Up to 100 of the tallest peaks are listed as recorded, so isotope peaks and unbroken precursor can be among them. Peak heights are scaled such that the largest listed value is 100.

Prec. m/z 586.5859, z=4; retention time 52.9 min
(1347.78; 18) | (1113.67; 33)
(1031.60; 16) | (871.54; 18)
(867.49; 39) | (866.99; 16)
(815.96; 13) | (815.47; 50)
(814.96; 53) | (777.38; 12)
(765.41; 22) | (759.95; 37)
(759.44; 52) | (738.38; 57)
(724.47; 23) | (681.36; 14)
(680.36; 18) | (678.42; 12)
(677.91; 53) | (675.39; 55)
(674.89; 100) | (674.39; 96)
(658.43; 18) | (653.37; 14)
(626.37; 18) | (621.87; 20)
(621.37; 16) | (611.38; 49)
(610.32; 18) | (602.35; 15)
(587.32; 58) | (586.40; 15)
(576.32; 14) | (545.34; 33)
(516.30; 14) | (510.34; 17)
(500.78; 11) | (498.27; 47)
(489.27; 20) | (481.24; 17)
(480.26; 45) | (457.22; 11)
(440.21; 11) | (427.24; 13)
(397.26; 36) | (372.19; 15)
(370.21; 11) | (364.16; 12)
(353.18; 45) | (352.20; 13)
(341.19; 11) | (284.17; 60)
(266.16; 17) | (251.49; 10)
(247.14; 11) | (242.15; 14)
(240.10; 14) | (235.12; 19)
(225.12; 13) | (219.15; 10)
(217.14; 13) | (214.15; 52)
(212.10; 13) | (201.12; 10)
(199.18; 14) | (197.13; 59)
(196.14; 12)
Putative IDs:
#1 QIQQLSQGLPHELFLTLLHK | almost certain
PTMs: none
Formula: C108H175N29O29
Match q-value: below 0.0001
Protein's organism: Nezara viridula
Peaks accounted for:
674.89,y11++ iso1
674.39,y11++
284.17,y2
675.39,y11++ iso2
814.96,y14-NH3++
214.15,a2
759.44,y13++
815.47,y14-NH3++ iso1
611.38,y5
498.27,b4
353.18,b3-NH3
480.26,b4-H2O
759.95,y13++ iso1
397.26,y3
1113.67,y9
724.47,y6
235.12,internal PH
1347.78,y11
871.54,y7
510.34,y4
481.24,b4-NH3
266.16,y2-H2O
866.99,y15++
242.15,b2
225.12,b2-NH3
352.20,b3-H2O
364.16,internal PHE
370.21,b3
201.12,internal LS

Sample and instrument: The sample was taken from Nezara viridula. Sample details: material: salivary glands; sex and stage: mature female; extract: soluble protein extract, trypsin digest. Proteolysis was carried out with trypsin. MS instrument: Q Exactive Plus.